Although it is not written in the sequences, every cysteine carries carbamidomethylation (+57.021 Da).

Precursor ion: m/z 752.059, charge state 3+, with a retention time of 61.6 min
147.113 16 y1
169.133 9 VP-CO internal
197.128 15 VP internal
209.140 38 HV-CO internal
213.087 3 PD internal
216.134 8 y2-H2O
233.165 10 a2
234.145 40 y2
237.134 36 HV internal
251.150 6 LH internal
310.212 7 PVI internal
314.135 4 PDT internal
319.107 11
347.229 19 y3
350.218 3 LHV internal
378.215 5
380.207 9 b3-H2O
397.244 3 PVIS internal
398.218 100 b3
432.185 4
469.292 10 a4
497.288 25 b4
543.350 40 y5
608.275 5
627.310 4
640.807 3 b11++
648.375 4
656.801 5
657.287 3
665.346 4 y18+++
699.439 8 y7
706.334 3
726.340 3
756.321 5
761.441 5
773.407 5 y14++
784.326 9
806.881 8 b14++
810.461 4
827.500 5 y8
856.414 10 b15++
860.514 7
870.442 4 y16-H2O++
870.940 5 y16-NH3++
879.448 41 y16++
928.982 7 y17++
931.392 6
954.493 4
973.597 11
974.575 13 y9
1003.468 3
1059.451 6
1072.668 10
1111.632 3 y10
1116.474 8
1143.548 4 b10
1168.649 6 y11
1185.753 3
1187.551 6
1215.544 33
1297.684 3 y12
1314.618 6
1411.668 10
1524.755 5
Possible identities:
  FLHVPDTFEGHFQGVPVISK (confidence 99%)
Calculated monoisotopic mass: 2253.1582 Da | Intensity explained: 74% | Source protein: Inter-alpha-trypsin inhibitor heavy chain H2 (Itih2, Q61703) | Location: 223-242 | Order not fixed by the main ion series: F1-L2, P5-D6, T7-F8, P16-V17

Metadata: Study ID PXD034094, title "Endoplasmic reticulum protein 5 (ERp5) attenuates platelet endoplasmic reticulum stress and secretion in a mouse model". In terms of species, the sample is from Mus musculus. Sample details: genotype: wild type; material: platelet releasate; treatment: thrombin 0.5 U/ml; time: 5 min; sex: male. The proteins were cleaved with trypsin. Instrument: Q Exactive HF (fragmentation by HCD).